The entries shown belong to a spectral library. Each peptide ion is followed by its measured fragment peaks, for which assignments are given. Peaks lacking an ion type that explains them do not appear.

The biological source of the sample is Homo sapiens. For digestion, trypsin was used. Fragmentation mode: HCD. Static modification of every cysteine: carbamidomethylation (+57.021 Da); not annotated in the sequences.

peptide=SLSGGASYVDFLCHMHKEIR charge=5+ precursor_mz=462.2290
mass=102.055, height=10 immonium E; mass=104.053, height=9 immonium M
mass=110.071, height=22 immonium H; mass=120.081, height=100 immonium F
mass=131.081, height=5 internal-AS-CO; mass=133.043, height=7 immonium C(cam)
mass=136.075, height=85 immonium Y; mass=145.061, height=6 internal-SG
mass=159.076, height=8 internal-AS; mass=173.128, height=47 a(2)
mass=175.119, height=14 y(1); mass=187.107, height=7 internal-VD-CO
mass=201.123, height=20 b(2); mass=202.082, height=6 internal-SGG
mass=215.102, height=5 internal-VD; mass=223.107, height=20 internal-SY-CO
mass=235.107, height=13 internal-DF-CO; mass=251.102, height=11 internal-SY
mass=263.102, height=6 internal-DF; mass=288.202, height=16 y(2)
mass=457.564, height=8 y(10)+++; mass=475.751, height=7 y(7)++
mass=495.906, height=6 y(11)+++; mass=528.928, height=5 y(12)+++
mass=555.767, height=16 y(8)++; mass=612.309, height=15 y(9)++
mass=685.844, height=14 y(10)++; mass=743.356, height=24 y(11)++
mass=792.889, height=9 y(12)++; mass=813.445, height=6 y(6)
How sure: 99%

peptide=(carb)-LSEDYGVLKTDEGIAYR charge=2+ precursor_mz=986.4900
mass=136.076, height=28 immonium Y; mass=157.098, height=25 b(1)
mass=175.120, height=31 y(1); mass=199.071, height=6 internal-SE-H2O
mass=217.083, height=16 internal-SE; mass=221.092, height=8 internal-YG
mass=226.119, height=13 b(2)-H2O; mass=242.186, height=12 internal-LK
mass=244.130, height=19 b(2); mass=245.077, height=7 internal-ED
mass=320.160, height=14 internal-YGV; mass=332.109, height=60 internal-SED
mass=336.120, height=15 internal-DYG; mass=338.183, height=10 y(2)
mass=355.162, height=14 b(3)-H2O; mass=373.172, height=6 b(3)
mass=392.194, height=5 y(3)-NH3; mass=409.221, height=20 y(3)
mass=435.188, height=6 internal-DYGV; mass=470.190, height=6 b(4)-H2O
mass=488.197, height=30 b(4); mass=522.305, height=5 y(4)
mass=526.775, height=7 y(9)++; mass=527.277, height=8 y(9)++ isotope
mass=579.326, height=39 y(5); mass=583.317, height=6 y(10)++
mass=623.268, height=8 a(5); mass=633.254, height=6 b(5)-H2O
mass=651.260, height=18 b(5); mass=661.360, height=15 y(12)++
mass=708.375, height=75 y(6); mass=742.892, height=22 y(13)++
mass=800.409, height=13 y(14)++; mass=823.394, height=29 y(7)
mass=906.439, height=5 y(8)-H2O; mass=908.441, height=13 y(16)++
mass=924.442, height=98 y(8); mass=977.970, height=17 parent-NH3++
mass=1035.523, height=6 y(9)-NH3; mass=1052.538, height=90 y(9)
mass=1147.605, height=5 y(10)-H2O; mass=1165.623, height=100 y(10)
mass=1264.697, height=19 y(11); mass=1321.716, height=62 y(12)
mass=1484.786, height=19 y(13); mass=1599.798, height=13 y(14)
How sure: 99%